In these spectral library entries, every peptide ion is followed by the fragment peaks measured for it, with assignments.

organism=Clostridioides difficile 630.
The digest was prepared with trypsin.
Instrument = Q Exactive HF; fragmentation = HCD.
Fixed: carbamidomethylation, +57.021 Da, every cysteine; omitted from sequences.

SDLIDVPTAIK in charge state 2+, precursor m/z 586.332
102.056	2	?
104.053	2	?
110.072	2	?
115.051	5	?
120.082	8	?
129.103	13	y1-H2O
130.087	8	y1-NH3
131.081	2	?
136.076	6	?
147.113	12	y1
157.061	13	?
159.113	2	?
171.113	2	int(PT-CO)
172.071	2	?
175.072	12	a2
181.098	5	int(PT-H2O)
183.150	2	?
199.108	6	int(PT)
199.181	29	int(LI-CO)
201.124	8	int(DL-CO)
203.066	38	b2
210.567	7	?
211.144	2	?
215.104	2	int(DV)
215.139	2	?
223.108	2	?
227.176	10	int(LI)
229.118	9	int(DL)
243.135	4	?
252.134	12	int(PTA-H2O)
258.145	2	?
260.197	7	y2
270.145	26	int(PTA)
288.156	7	a3
298.140	3	b3-H2O
316.151	57	b3
331.234	9	y3
342.203	9	int(DLI)
355.235	14	?
369.214	3	int(VPTA)
383.230	25	int(PTAI)
401.239	6	?
466.229	15	?
476.267	2	?
482.299	2	?
484.240	12	?
498.258	5	?
511.326	7	y5-H2O
529.241	2	?
529.335	87	y5
544.269	2	?
568.276	2	?
569.332	2	?
579.313	4	?
591.291	2	?
592.294	2	?
597.326	13	?
610.387	2	y6-H2O
628.403	37	y6
710.408	2	?
743.430	100	y7
788.424	2	?
856.514	45	y8
969.596	8	y9
Match confidence: secure

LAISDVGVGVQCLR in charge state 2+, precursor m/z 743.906
129.103	4	?
157.134	17	a2
175.119	12	y1
185.129	31	b2
186.125	6	?
201.124	6	int(IS)
214.119	2	int(GVG)
228.136	1	int(VQ)
239.174	2	?
253.191	5	?
272.162	2	int(AIS)
284.197	2	?
285.155	4	int(GVQ)
288.204	2	y2
296.198	2	?
298.140	7	int(ISD-H2O)
298.213	8	b3
301.187	2	?
302.136	2	int(SDV)
305.987	2	?
316.151	11	int(ISD)
327.203	2	?
351.165	2	?
359.156	4	int(SDVG)
369.176	4	?
373.173	2	?
385.246	2	b4
387.181	8	?
397.207	2	?
415.220	5	int(ISDV)
431.208	2	y3-NH3
441.238	4	?
448.232	6	y3
458.264	2	?
464.252	2	?
468.249	4	?
468.739	6	?
472.239	2	?
482.262	2	b5-H2O
486.259	10	?
500.272	4	b5
525.271	1	?
543.276	2	y10-NH3²⁺
554.317	2	?
559.269	2	y4-NH3
576.292	17	y4
642.343	4	?
675.360	8	y5
732.383	64	y6
732.533	2	?
807.392	2	?
831.452	19	y7
842.898	5	?
871.450	4	y8-NH3
888.472	100	y8
888.672	2	?
892.440	2	?
936.475	2	?
987.541	37	y9
1009.481	2	?
1102.571	21	y10
1171.587	2	y11-H2O
1189.601	55	y11
1302.678	8	y12
Match confidence: secure

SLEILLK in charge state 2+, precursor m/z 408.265
128.107	4	?
129.103	7	y1-H2O
130.087	7	y1-NH3
147.113	11	y1
173.129	100	a2
197.128	1	?
199.181	4	int(IL-CO)
201.124	12	b2
215.139	7	int(LE-CO)
227.176	5	int(IL)
242.186	1	y2-H2O
243.135	16	int(LE)
260.197	15	y2
306.000	1	?
330.167	3	b3
338.209	5	int(LEI-H2O)
356.218	16	int(LEI)
373.281	13	y3
441.311	1	?
486.367	8	y4
597.396	8	y5-H2O
615.408	30	y5
728.488	3	y6
Match confidence: probable